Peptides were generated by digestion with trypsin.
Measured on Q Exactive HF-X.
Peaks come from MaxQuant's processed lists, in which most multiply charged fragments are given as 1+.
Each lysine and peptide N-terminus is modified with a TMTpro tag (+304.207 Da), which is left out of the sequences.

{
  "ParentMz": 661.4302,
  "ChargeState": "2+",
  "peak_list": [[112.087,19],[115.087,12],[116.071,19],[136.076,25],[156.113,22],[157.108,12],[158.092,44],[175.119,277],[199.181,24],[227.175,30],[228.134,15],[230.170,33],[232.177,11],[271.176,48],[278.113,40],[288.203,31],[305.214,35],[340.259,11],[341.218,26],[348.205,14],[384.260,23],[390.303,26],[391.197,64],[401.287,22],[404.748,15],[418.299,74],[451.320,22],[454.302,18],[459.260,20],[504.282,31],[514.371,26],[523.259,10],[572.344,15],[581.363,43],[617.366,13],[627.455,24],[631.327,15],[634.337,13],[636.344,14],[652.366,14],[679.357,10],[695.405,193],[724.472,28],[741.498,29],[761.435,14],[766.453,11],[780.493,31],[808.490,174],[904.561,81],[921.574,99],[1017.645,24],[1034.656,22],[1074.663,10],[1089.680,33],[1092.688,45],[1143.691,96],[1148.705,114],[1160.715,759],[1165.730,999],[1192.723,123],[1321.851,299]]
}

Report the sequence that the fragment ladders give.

At charge 2+, a precursor m/z of 661.4302 gives a neutral mass of 1320.846 Da.

Starting from water plus a proton (19.018), the y series reads from the C-terminus:
y1 175.119: +156.101 = R
y2 288.203: +113.084 = L/I
y3 401.287: +113.084 = L/I
y4 514.371: +113.084 = L/I
y5 627.455: +113.084 = L/I
y6 741.498: +114.043 = N
y7 904.561: +163.063 = Y
Interval from the last y ion to the full peptide (MH+): 417.29 = L/I with the terminal +304.21

In the b series, reading runs from the N-terminus and begins at a proton (1.007):
b1 418.299: +417.292 = L/I with the terminal +304.21
b2 581.363: +163.064 = Y
b3 695.405: +114.042 = N
b4 808.490: +113.085 = L/I
b5 921.574: +113.084 = L/I
b6 1034.656: +113.082 = L/I
Interval from the last b ion to the full peptide (MH+ less H2O): 269.19 = maybe L/I + R; order not shown

The peptide comes out as LYNLLLLR, calculated mass 1320.845 Da. The mass differences alone cannot distinguish L from I.

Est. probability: 99%
Matched peaks: 112.087 (imm R-NH3); 136.076 (imm Y); 157.108 (y1-H2O); 158.092 (y1-NH3); 175.119 (y1); 271.176 (y2-NH3); 288.203 (y2); 305.214 (cleaved tag); 340.259 (int LLL); 341.218 (int NLL); 384.260 (y3-NH3); 390.303 (a1); 391.197 (int YNL); 401.287 (y3); 418.299 (b1); 454.302 (int NLLL); 504.282 (int YNLL); 514.371 (y4); 581.363 (b2); 627.455 (y5); 695.405 (b3); 724.472 (y6-NH3); 741.498 (y6); 780.493 (a4); 808.490 (b4); 904.561 (y7); 921.574 (b5); 1034.656 (b6); 1321.851 (p)